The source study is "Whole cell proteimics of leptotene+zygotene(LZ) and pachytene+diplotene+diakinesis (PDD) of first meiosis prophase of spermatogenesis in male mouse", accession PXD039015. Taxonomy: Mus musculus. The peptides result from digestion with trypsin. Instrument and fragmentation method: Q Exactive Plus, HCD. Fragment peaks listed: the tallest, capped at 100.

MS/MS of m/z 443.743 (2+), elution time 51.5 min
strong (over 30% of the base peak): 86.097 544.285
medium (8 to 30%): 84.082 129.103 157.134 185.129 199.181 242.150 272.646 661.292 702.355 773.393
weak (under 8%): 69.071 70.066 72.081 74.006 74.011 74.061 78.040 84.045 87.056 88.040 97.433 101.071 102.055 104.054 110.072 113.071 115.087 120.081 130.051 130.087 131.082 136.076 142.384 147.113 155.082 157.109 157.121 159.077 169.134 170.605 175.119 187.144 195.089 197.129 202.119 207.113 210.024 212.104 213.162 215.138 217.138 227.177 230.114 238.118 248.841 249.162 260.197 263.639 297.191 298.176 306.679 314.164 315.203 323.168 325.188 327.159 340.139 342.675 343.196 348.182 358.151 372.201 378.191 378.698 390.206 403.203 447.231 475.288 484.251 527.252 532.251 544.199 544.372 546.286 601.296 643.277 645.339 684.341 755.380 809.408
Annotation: 175.12 y1 | 390.21 y4 | 447.23 y5 | 544.29 y6 | 272.65 y6 2+ | 645.34 y7 | 323.17 y7 2+ | 702.36 y8 | 773.39 y9 | 185.13 b2 | 242.15 b3 | 343.20 b4 | 157.11 y1-H2O | 372.20 y4-H2O | 527.25 y6-NH3 | 263.64 y6-H2O 2+ | 314.16 y7-H2O 2+ | 684.34 y8-H2O | 342.68 y8-H2O 2+ | 755.38 y9-H2O | 378.19 y9-H2O 2+ | 325.19 b4-H2O | 157.13 a2 | 315.20 a4 | 131.08 int GT-CO | 155.08 int PG | 159.08 int GT | 212.10 int AGT-H2O | 230.11 int AGT | 70.07 immonium P | 74.06 immonium T | 86.10 immonium L/I
Best hit: IAGTPGTGGR [99%]
Monoisotopic mass: 885.4668 Da
Protein: Transcription initiation factor TFIID subunit 12 (Taf12, Q8VE65)
Order taken from the database: T7-G9